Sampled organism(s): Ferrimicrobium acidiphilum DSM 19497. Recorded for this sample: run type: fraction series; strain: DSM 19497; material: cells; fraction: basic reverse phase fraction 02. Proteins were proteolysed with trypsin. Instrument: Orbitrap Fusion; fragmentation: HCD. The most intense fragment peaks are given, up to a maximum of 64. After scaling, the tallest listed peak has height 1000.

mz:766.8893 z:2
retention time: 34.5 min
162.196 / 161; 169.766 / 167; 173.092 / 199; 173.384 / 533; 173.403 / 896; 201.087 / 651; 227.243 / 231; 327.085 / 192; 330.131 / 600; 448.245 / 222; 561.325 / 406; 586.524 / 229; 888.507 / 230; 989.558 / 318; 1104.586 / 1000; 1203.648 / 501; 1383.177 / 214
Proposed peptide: AEEVDTDLVIAETK, probability 0.99
Modified residues: none | Elemental formula: C65H109N15O27 | Theoretical neutral mass: 1531.7617 Da | Error: +1.5 ppm | Intensity explained: 61% | Cleavages seen: 7 of 13 | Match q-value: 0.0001 | Protein: Ribosome-recycling factor (frr, A0A0D8FWE9) | Position in protein: 2-15
Peak assignments: 173.092 = a2; 201.087 = b2; 330.131 = b3; 448.245 = y4; 561.325 = y5; 888.507 = y8; 989.558 = y9; 1104.586 = y10; 1203.648 = y11